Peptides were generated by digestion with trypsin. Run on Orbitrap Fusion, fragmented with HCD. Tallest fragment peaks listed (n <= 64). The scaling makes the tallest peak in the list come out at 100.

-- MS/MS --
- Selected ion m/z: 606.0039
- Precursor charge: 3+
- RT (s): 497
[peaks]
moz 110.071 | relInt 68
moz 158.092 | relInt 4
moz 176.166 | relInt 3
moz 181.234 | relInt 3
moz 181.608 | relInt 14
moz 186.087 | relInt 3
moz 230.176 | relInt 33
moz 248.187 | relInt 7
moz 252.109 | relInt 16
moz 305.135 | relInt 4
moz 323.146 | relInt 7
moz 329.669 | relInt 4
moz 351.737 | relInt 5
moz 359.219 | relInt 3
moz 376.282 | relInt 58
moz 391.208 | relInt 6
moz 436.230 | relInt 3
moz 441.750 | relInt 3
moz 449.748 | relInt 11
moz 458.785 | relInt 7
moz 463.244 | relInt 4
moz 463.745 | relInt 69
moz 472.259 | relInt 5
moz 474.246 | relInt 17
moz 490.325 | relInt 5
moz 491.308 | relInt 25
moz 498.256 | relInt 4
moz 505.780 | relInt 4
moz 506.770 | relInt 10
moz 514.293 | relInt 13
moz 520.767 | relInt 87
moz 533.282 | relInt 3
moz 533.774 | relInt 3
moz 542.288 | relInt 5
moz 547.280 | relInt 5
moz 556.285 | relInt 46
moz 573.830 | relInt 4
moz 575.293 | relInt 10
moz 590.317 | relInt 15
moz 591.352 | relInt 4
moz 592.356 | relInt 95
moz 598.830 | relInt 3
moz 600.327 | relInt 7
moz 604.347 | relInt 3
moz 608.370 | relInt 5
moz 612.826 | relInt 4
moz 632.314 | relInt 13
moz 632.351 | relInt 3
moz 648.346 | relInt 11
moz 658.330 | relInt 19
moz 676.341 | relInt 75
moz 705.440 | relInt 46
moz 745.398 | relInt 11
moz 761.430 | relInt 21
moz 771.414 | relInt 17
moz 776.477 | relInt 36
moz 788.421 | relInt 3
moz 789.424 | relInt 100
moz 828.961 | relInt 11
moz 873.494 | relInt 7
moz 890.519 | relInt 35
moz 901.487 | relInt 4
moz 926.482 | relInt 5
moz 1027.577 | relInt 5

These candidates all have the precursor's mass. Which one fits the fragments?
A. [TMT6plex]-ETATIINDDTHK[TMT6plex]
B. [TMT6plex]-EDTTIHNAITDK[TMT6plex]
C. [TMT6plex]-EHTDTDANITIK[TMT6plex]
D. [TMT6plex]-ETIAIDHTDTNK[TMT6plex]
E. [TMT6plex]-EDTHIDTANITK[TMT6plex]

The answer is [TMT6plex]-EDTTIHNAITDK[TMT6plex], option B. Totals of matched b and y ions: 3 for A, 18 for B, 2 for C, 3 for D and 4 for E.

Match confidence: 99%
Peak annotations: 110.071: immonium H, 158.092: NA-CO internal, 186.087: NA internal, 252.109: HN internal, 323.146: HNA internal, 359.219: b1, 376.282: y1, 436.230: IHNA internal, 463.745: b6++, 474.246: b2, 491.308: y2, 505.780: y7-NH3++, 514.293: y7++, 520.767: b7++, 547.280: b8-H2O++, 556.285: b8++, 575.293: b3, 592.356: y3, 600.327: parent-NH3+++, 612.826: b9++, 648.346: a4, 658.330: b4-H2O, 676.341: b4, 705.440: y4, 761.430: a5, 771.414: b5-H2O, 776.477: y5, 789.424: b5, 873.494: y6-NH3, 890.519: y6, 926.482: b6, 1027.577: y7